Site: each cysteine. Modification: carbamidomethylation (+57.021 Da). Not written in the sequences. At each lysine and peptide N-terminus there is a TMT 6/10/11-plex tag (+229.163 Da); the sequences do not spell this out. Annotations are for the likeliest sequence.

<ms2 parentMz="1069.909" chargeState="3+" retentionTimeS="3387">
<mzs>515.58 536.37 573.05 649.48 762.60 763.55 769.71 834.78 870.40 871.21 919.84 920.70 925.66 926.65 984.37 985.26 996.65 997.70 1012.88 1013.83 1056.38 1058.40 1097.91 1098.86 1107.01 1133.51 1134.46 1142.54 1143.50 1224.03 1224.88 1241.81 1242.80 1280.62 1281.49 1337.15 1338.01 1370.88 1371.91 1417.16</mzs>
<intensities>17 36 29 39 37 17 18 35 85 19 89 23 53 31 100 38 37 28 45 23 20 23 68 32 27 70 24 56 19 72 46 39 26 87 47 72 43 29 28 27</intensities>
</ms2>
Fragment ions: 515.58 is b5^2, 536.37 is y2, 573.05 is b6^2, 649.48 is y3, 762.60 is y4, 763.55 is y4 iso1, 834.78 is b10^2, 870.40 is b11^2, 919.84 is b12^2, 925.66 is y5, 926.65 is y5 iso1, 984.37 is b13^2, 996.65 is y6, 997.70 is y6 iso1, 1012.88 is b14^2, 1056.38 is b15^2, 1097.91 is y7 or b16-H2O^2, 1107.01 is b16^2, 1142.54 is b17^2, 1224.03 is b18^2, 1241.81 is y9, 1242.80 is y9 iso1, 1280.62 is b19^2, 1337.15 is b20^2, 1370.88 is y10, 1371.91 is y10 iso1, 1417.16 is b21^2
Match: ILTKDN[+0.9840]QTYMAVEGSTAYLLCK, 70%; alternatively ILTKDNQ[+0.9840]TYMAVEGSTAYLLCK, 15%
The fragments leave the site open.

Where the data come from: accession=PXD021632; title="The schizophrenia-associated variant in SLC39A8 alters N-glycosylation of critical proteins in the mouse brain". Organism(s): Mus musculus. Sample details: material: cerebral cortex; time: adult; extract: N-glycopeptides (HILIC and multi-lectin enrichment, PNGase F deglycosylated); fraction: 13. Peptides were generated by digestion with trypsin. The spectra come from Orbitrap Fusion Lumos, and fragmentation was by CID. The fragment scans are low resolution (about ±0.5 m/z).